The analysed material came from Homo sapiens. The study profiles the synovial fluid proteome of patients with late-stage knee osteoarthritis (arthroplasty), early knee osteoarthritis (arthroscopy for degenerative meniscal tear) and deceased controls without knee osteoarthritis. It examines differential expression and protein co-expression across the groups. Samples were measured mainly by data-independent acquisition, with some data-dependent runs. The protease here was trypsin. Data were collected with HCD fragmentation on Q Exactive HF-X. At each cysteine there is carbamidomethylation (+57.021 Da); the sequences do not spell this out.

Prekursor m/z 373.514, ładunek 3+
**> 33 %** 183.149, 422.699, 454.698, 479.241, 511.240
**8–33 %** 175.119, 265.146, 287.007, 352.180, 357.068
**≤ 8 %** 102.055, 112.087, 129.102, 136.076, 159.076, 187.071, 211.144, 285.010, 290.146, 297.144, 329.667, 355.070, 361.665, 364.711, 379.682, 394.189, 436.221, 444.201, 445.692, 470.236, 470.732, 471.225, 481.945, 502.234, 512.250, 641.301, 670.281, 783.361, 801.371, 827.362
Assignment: PLGEEM(+15.99)RDR
Match confidence: very high
Close rivals: none found
Mods: oxidation on M6
Formula: C44H75N15O17S
Share of listed intensity explained: 80%
Cleavages seen: 6 of 8
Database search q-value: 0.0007
Termini: one end was not made by the enzyme
Residues whose order the peaks leave open: G3-E4, M6-R7
Ions assigned: Imm-E 102.055, Imm-R-NH3 112.087, y1 175.119, a2 183.149, b2 211.144, y4-CH4SO^2+ 265.146, y2 290.146, y4^2+ 297.144, y5-CH4SO^2+ 329.667, p-CH4SO^3+ 352.180, y5^2+ 361.665, y7-CH4SO^2+ 422.699, y7-H2O^2+ 445.692, y7^2+ 454.698, y8-CH4SO^2+ 479.241, y8-H2O^2+ 502.234, y8^2+ 511.240